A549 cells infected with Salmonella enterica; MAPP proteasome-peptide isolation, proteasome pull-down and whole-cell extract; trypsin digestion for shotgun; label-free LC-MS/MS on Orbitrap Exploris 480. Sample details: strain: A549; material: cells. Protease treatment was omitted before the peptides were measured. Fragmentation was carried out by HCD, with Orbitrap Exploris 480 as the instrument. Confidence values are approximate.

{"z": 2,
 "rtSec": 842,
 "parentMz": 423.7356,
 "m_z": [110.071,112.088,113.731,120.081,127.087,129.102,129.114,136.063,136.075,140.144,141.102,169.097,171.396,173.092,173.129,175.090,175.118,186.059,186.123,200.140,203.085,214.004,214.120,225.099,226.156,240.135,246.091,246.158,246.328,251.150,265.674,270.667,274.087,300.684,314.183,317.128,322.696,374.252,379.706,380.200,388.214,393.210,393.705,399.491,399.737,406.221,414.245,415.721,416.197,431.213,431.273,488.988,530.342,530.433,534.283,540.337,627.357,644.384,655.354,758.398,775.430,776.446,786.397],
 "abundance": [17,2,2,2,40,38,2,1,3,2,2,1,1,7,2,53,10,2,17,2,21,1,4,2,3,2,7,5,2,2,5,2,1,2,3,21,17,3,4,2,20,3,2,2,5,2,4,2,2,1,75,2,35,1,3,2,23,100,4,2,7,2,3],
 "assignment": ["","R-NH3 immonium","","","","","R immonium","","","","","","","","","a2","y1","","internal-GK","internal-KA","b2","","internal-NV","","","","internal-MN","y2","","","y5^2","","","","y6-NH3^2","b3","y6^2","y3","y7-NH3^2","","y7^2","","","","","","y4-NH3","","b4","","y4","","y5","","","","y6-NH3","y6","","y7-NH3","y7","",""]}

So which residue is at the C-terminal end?
Arginine (R).

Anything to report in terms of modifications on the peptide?
No, none to report.

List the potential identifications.
AMNVGKAR (0.99)

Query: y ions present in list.
y1, y2, y3, y4, y5, y6 and y7.

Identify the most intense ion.
The ion y6 gives the peak at m/z 644.384; it corresponds to the last 6 residues (NVGKAR), charge 1+.